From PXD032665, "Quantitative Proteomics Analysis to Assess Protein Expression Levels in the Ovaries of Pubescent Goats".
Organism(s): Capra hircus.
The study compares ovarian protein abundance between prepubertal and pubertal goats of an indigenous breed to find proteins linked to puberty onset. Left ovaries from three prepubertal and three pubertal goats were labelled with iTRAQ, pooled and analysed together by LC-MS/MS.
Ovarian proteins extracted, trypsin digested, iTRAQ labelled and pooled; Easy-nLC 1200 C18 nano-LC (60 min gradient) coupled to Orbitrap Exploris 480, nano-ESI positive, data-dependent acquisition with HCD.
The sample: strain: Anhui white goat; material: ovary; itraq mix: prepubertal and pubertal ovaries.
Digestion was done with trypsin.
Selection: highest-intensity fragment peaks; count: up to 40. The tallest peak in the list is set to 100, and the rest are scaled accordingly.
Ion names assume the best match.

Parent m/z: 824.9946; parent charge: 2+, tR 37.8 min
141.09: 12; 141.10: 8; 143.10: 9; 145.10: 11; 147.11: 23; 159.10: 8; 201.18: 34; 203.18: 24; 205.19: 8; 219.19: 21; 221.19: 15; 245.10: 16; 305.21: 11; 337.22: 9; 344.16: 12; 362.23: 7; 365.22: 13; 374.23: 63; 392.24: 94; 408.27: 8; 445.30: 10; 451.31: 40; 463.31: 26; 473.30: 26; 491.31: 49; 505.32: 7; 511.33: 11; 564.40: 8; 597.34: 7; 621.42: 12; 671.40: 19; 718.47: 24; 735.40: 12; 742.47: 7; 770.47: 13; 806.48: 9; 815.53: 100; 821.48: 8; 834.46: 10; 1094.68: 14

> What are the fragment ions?
451.31 -> y1, 564.40 -> y2, 621.42 -> y3, 718.47 -> y4, 815.53 -> y5, 408.27 -> y5^2+, 392.24 -> b1, 491.31 -> b2, 735.40 -> b4, 834.46 -> b5, 1094.68 -> y8-CH4SO, 473.30 -> b2-H2O, 671.40 -> b4-CH4SO, 770.47 -> b5-CH4SO, 463.31 -> a2, 245.10 -> int. PM[Oxidation], 344.16 -> int. VPM[Oxidation], 305.21 -> whole tag

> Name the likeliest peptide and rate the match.
[iTRAQ8plex]-SVPM[Oxidation]VPPGIK[iTRAQ8plex] - firm

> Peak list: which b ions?
b1, b2, b4 and b5.